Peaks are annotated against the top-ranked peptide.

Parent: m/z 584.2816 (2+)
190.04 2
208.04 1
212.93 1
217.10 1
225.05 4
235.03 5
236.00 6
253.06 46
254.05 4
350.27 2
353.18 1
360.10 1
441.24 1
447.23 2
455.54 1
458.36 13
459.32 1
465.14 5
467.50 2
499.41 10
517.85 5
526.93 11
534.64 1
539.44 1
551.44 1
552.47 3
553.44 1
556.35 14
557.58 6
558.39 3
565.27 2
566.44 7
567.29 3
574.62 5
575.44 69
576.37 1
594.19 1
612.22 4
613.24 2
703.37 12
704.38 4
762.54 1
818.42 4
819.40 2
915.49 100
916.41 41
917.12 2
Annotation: 556.35: y6, 703.37: y7 +F, 818.42: y8 +D, 915.49: y9 +P, 458.36: y9++, 526.93: y10++ +H, 253.06: b2 +DH, 465.14: b4 +PD, 612.22: b5 +F, 517.85: y10-H2O++, 235.03: b2-H2O, 225.05: a2, 575.44: p-H2O++, 613.24: b5 iso1, 704.38: y7 iso1, 819.40: y8 iso1, 916.41: y9 iso1
Proposed peptide: DHPDFPAAAAR
Conf.: 99%
PTMs: none
Molecular formula: C51H74N16O16
Explained intensity: 81%
Backbone bonds with an ion: 5 of 10
Taxon: Mycobacterium tuberculosis
Neutral mass: 1166.549 Da

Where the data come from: Species sampled: Mycobacterium tuberculosis variant bovis BCG. Conditions of this sample: strain: BCG; material: membrane vesicles; extract: SDS-PAGE in-gel tryptic digest. The proteins had been digested by trypsin. Acquisition was done on LTQ Orbitrap Velos Pro. Fragment tolerance: 0.5 m/z.